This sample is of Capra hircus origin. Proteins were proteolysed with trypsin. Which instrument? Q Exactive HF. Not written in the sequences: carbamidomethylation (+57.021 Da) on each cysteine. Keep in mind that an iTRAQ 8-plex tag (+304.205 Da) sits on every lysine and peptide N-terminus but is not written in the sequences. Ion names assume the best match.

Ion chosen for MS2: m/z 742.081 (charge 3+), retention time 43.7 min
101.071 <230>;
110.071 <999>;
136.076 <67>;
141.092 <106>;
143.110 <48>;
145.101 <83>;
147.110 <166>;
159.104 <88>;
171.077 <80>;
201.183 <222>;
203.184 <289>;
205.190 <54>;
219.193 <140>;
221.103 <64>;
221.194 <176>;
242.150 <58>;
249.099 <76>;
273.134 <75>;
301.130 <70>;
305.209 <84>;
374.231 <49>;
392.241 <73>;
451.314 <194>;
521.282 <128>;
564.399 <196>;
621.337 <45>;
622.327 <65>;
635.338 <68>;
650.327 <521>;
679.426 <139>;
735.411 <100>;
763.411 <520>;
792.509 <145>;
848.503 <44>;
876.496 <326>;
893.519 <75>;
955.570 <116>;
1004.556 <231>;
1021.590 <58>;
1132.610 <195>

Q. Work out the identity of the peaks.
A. 101.07 immonium Q, 110.07 immonium H, 136.08 immonium Y, 242.15 internal-LQ, 273.13 internal-HY-CO, 301.13 internal-HY, 305.21 cleaved tag, 392.24 b1, 451.31 y1, 521.28 b2, 564.40 y2, 622.33 a3, 635.34 b8++, 650.33 b3, 679.43 y3, 735.41 a4, 763.41 b4, 792.51 y4, 848.50 a5, 876.50 b5, 955.57 y5, 1004.56 b6, 1132.61 b7

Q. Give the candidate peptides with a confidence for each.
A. SEELLQQHYIDLK
Match probability: 0.99

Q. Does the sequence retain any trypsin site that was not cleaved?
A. It has none.

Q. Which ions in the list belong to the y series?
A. y1, y2, y3, y4 and y5.

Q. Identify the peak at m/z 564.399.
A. Ion: y2. m/z: 564.399. Corresponds to the last 2 residues (LK), charge 1+.

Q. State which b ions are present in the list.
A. b1, b2, b3, b4, b5, b6, b7 and b8.